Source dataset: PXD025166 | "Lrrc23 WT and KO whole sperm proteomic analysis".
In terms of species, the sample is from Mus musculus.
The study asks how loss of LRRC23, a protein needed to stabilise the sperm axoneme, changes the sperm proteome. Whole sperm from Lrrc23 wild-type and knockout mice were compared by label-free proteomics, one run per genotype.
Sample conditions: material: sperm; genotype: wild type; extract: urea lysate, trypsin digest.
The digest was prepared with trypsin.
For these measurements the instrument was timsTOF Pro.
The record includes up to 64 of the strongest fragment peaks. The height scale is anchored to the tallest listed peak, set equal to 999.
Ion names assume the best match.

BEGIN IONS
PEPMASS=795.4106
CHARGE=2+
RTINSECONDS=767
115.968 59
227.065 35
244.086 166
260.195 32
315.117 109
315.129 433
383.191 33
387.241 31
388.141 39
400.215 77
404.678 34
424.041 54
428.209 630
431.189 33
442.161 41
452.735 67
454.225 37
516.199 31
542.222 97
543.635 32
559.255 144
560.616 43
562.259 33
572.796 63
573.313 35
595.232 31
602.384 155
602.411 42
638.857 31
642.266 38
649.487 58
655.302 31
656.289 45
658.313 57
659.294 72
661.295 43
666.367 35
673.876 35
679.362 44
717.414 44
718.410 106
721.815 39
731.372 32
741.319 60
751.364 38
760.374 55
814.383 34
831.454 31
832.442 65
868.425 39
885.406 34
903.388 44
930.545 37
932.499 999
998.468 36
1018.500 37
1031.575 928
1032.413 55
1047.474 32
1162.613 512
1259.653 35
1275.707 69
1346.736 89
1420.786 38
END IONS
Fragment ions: {"y2+": 260.195, "y6+": 602.384, "y7+": 717.414, "y8+": 831.454, "y9+": 932.499, "y10+": 1031.575, "y11+": 1162.613, "y12+": 1275.707, "y13+": 1346.736, "y13++": 673.876, "b3+": 315.129, "b4+": 428.209, "b5+": 559.255, "b6+": 658.313, "y11-H2O++": 572.796, "a4+": 400.215}
Sequences that fit:
* (cam)-DAALMVTNDGATILK 0.70
Measured neutral mass: 1588.807 Da